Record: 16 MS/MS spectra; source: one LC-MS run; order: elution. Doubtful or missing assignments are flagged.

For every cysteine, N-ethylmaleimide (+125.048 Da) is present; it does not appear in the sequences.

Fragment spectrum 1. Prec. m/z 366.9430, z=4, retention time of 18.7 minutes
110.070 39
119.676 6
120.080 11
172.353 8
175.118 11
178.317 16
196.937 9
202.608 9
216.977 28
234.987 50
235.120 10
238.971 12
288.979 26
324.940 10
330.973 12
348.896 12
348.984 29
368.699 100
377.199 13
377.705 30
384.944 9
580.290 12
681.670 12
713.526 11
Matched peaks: none
Assignment: no peptide assigned

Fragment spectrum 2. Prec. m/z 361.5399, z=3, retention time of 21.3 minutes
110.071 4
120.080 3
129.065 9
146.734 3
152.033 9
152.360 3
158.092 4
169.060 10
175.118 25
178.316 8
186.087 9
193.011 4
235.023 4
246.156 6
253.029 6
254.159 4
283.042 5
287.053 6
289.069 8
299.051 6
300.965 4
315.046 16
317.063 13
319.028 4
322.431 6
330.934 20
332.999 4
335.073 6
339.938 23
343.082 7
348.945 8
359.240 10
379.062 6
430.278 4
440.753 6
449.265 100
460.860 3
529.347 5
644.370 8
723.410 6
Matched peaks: 449.265 [y8^2], 175.118 [y1], 169.060 [b2-NH3], 359.240 [y3], 186.087 [b2], 644.370 [y6], 246.156 [y2], 440.753 [y8-NH3^2], 529.347 [y5], 430.278 [y4], 254.159 [int(PR)], 158.092 [a2]
Assignment: GQPRDVALAR
Match confidence: high

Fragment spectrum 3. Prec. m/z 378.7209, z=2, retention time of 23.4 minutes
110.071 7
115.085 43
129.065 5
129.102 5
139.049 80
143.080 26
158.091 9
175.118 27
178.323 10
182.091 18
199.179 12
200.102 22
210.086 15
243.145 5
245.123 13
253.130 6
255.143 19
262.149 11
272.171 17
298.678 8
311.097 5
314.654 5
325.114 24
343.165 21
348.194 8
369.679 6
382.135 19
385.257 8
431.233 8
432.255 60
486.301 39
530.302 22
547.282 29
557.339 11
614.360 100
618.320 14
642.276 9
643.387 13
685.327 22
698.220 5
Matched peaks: 614.360 [y6], 115.085 [a2], 486.301 [y4], 175.118 [y1], 143.080 [b2], 200.102 [b3], 255.143 [y2-NH3], 182.091 [b3-H2O], 272.171 [y2], 557.339 [y5], 158.091 [y1-NH3], 385.257 [y3], 298.678 [y6-H2O^2], 253.130 [b4-H2O], 129.065 [int(AG)]
Assignment: AAGATLPR
Match confidence: fairly high

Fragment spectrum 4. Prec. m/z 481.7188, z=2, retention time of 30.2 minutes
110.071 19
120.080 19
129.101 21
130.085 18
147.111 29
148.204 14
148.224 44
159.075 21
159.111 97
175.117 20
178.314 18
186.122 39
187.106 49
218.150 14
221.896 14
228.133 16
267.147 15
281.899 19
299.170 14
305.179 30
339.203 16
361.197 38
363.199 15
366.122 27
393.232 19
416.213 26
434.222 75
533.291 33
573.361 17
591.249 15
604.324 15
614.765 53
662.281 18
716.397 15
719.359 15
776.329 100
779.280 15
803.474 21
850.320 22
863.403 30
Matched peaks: 776.329 [y6], 159.111 [a2], 187.106 [b2], 361.197 [y2], 175.117 [y1], 662.281 [y5], 591.249 [y4]
Assignment: SVNADDWR
Match confidence: fairly high

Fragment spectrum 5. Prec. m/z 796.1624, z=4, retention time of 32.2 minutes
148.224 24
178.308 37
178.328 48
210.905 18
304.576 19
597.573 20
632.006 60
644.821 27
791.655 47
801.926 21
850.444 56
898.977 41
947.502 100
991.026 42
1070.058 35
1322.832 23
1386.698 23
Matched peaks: 947.502 [y19^2], 632.006 [y19^3], 850.444 [y17^2], 791.655 [parent-H2O^4], 991.026 [y20^2], 898.977 [y18^2], 1070.058 [y22^2], 644.821 [b12^2], 801.926 [y16^2]
Assignment: HTAQLVQQHSASPPPPPPPSQQGQGAGLGRR
Match confidence: low

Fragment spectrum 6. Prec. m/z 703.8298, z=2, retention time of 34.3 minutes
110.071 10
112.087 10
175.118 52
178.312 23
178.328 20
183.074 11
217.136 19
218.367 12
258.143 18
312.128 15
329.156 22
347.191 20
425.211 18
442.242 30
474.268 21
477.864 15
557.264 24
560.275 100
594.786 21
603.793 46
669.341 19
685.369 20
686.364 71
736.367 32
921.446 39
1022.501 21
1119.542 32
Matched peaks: 560.275 [y10^2], 175.118 [y1], 603.793 [y11^2], 921.446 [y8], 1119.542 [y10], 736.367 [y6], 594.786 [y11-H2O^2], 474.268 [y4], 1022.501 [y9], 183.074 [b2-H2O], 112.087 [imm(R-NH3)]
Assignment: EASPTGQFDTPTR
Match confidence: high

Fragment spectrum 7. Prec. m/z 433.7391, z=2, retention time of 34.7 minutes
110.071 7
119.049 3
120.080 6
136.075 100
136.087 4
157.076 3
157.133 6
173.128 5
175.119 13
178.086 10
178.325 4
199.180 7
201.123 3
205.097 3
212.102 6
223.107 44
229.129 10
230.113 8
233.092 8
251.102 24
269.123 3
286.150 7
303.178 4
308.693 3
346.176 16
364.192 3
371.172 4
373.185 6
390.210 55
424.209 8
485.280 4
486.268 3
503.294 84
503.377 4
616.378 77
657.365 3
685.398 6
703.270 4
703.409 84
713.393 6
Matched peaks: 136.075 [imm(Y)], 703.409 [y6], 503.294 [y4], 616.378 [y5], 390.210 [y3], 223.107 [a2], 251.102 [b2], 346.176 [b3-H2O], 175.119 [y1], 233.092 [b2-H2O], 286.150 [y2-NH3], 685.398 [y6-H2O], 373.185 [y3-NH3], 173.128 [int(SI-CO)], 485.280 [y4-H2O], 303.178 [y2], 201.123 [int(SI)], 486.268 [y4-NH3], 308.693 [y5^2]
Assignment: YSIISQR
Match confidence: high

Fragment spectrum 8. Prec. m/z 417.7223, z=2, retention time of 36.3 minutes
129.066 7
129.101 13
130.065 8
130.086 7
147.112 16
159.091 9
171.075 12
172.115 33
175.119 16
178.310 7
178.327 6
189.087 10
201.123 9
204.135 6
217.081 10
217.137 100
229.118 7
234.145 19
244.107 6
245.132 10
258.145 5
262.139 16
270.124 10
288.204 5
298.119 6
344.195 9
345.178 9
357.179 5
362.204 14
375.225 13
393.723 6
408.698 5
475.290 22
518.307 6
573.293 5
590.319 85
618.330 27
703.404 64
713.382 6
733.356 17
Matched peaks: 217.137 [a2], 590.319 [y5], 703.404 [y6], 475.290 [y4], 234.145 [y2], 147.112 [y1], 362.204 [y3], 129.101 [y1-H2O], 245.132 [b2], 345.178 [y3-NH3], 344.195 [y3-H2O], 201.123 [int(LD-CO)], 130.086 [y1-NH3], 229.118 [int(LD)], 573.293 [y5-NH3], 357.179 [int(DLQ)]
Assignment: MLDLQSK
Match confidence: fairly high

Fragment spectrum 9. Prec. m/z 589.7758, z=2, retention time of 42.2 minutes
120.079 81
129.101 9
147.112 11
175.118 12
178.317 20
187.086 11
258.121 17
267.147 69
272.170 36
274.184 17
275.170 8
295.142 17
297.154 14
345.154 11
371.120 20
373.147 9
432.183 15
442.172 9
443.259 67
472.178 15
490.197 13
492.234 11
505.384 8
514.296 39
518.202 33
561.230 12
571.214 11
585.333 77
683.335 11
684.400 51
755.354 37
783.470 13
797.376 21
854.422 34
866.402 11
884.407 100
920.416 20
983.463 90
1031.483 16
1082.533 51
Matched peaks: 884.407 [y9], 120.079 [imm(F)], 267.147 [a2], 797.376 [y8], 295.142 [b2], 1031.483 [y10], 866.402 [y9-H2O], 683.335 [y7], 147.112 [y1], 129.101 [y1-H2O]
Assignment: FFSNGSTFSGK
Match confidence: fairly high

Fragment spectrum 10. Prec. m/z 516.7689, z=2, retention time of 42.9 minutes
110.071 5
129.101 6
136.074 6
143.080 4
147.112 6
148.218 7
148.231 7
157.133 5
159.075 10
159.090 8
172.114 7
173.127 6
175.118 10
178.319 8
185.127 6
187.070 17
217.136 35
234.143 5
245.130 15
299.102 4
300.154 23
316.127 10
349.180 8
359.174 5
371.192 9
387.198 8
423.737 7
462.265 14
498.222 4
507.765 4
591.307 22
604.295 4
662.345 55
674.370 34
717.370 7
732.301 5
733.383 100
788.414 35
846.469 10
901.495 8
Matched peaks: 733.383 [y7], 662.345 [y6], 300.154 [b3], 591.307 [y5], 187.070 [b2], 462.265 [y4], 159.075 [a2], 846.469 [y8], 175.118 [y1], 371.192 [b4], 349.180 [y3], 423.737 [y8^2], 185.127 [int(AI)], 157.133 [int(AI-CO)], 507.765 [parent-H2O^2], 143.080 [int(AA)]
Assignment: DAIAAELSSR
Match confidence: high

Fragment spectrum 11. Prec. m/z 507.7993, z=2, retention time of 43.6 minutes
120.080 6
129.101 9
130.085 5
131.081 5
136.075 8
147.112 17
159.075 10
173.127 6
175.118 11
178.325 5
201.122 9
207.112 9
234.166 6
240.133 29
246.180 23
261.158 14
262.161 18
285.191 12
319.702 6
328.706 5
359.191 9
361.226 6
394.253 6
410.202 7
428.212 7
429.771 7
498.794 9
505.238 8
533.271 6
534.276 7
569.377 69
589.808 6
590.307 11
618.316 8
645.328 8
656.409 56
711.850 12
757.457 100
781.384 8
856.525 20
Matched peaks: 757.457 [y7], 569.377 [y5], 656.409 [y6], 240.133 [b3-H2O], 856.525 [y8], 285.191 [y5^2], 175.118 [y1], 159.075 [b2], 498.794 [parent-H2O^2], 359.191 [b4], 201.122 [int(TV)], 428.212 [b5-H2O], 173.127 [int(TV-CO)], 319.702 [y6-H2O^2], 328.706 [y6^2], 131.081 [a2]
Assignment: GTVTSPILAR
Match confidence: fairly high

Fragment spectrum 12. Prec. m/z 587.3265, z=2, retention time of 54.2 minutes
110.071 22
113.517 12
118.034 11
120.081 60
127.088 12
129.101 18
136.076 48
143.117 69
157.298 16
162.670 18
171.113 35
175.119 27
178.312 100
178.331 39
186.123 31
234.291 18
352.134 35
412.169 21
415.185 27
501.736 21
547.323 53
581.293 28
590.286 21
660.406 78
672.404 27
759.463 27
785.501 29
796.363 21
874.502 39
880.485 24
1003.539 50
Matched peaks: none
Assignment: no reliable match

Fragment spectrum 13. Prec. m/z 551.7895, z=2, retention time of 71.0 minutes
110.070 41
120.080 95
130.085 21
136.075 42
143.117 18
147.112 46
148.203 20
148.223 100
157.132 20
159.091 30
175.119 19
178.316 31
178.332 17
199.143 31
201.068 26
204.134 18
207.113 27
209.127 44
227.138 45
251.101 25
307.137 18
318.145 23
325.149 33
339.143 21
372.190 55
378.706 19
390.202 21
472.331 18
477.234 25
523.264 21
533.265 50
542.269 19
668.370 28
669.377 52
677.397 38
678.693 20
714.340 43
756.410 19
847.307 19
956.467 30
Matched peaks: none
Assignment: unidentified

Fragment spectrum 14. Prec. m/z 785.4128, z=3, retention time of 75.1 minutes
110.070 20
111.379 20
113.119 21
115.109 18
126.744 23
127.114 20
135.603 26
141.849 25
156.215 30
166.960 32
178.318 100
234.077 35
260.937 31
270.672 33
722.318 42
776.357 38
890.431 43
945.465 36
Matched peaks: none
Assignment: no reliable match

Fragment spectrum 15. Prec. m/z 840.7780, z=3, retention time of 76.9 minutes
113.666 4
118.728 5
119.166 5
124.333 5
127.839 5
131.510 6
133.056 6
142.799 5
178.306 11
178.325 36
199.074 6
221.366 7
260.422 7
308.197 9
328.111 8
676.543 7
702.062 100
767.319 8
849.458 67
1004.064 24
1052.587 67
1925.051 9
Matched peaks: 849.458 [y15^2], 1052.587 [y19^2], 1004.064 [y18^2], 308.197 [int(PPL)], 328.111 [b3-H2O], 199.074 [b2-H2O]
Assignment: ESEAPPLVPFPYNVARPPVSPTR
Match confidence: low

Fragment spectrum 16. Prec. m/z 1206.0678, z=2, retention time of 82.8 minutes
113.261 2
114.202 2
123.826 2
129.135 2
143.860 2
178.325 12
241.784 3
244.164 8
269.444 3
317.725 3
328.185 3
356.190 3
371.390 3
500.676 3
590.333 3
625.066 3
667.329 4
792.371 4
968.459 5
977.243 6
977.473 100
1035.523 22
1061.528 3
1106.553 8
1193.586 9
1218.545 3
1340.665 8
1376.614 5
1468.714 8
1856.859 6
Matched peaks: 977.473 [y21^2], 1035.523 [y11], 1193.586 [y13], 1106.553 [y12], 244.164 [y2], 1468.714 [y16], 1340.665 [y14], 968.459 [y21-H2O^2], 1376.614 [b14], 1218.545 [b12], 590.333 [y6]
Assignment: VDDQPPSGFGAFSAPSGGFGAFAPK
Match confidence: fairly high

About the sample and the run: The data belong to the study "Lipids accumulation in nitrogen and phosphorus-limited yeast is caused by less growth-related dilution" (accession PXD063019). Organisms in this study: Yarrowia lipolytica and Rhodotorula toruloides. The study tests whether lipid accumulation in nitrogen- or phosphorus-limited oleaginous yeasts comes from higher lipid biosynthetic flux or from less dilution by growth, using 13C-glucose tracing and quantitative proteomics in Rhodotorula toruloides and Yarrowia lipolytica. These runs are label-free, absolute-quantification proteomics of R. toruloides lysate spiked with the UPS2 standard and fractionated by reverse-phase HPLC. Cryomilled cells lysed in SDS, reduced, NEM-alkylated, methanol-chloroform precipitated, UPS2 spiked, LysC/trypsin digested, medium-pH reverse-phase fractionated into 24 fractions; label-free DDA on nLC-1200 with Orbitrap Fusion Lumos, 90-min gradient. Sample details: strain: IFO0880; material: cells; method: label-free data-dependent acquisition, Orbitrap Fusion Lumos. The protein sample was treated with trypsin for digestion. Fragmentation technique: HCD.